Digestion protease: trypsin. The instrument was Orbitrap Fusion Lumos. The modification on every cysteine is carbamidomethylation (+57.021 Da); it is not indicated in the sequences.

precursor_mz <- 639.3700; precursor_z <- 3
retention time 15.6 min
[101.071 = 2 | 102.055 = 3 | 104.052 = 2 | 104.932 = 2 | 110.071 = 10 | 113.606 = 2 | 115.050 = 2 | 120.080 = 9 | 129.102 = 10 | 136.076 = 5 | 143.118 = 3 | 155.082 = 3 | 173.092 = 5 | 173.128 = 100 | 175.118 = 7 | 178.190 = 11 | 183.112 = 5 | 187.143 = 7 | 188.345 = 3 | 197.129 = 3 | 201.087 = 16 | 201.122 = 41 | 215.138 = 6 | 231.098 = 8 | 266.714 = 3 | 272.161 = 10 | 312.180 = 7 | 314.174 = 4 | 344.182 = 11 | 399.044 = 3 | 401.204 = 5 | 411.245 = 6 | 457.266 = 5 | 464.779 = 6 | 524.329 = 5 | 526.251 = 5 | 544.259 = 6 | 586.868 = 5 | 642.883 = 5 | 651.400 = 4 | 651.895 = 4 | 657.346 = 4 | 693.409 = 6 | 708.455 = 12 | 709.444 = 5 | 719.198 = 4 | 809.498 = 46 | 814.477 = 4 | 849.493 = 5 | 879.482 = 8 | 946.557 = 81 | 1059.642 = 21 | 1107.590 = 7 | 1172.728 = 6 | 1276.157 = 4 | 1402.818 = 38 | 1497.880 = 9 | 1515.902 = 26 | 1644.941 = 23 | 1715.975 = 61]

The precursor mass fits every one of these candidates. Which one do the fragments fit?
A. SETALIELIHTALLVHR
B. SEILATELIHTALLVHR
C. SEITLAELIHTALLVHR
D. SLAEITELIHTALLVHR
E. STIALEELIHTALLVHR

Choose D, SLAEITELIHTALLVHR.

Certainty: almost certain
Fragment assignments: 175.118 y1 | 312.180 y2 | 411.245 y3 | 524.329 y4 | 708.455 y6 | 809.498 y7 | 946.557 y8 | 1059.642 y9 | 1172.728 y10 | 586.868 y10++ | 1402.818 y12 | 1515.902 y13 | 1644.941 y14 | 1715.975 y15 | 201.122 b2 | 272.161 b3 | 401.204 b4 | 1107.590 b10 | 464.779 y8-H2O++ | 642.883 y11-NH3++ | 693.409 y12-NH3++ | 1497.880 y13-H2O | 849.493 y15-H2O++ | 183.112 b2-H2O | 173.128 a2 | 155.082 int. TA-H2O | 173.092 int. TA | 187.143 int. IT-CO | 197.129 int. IT-H2O | 201.087 int. AE | 215.138 int. IT | 231.098 int. TE | 344.182 int. EIT | 457.266 int. ITEL | 102.055 imm(E) | 110.071 imm(H)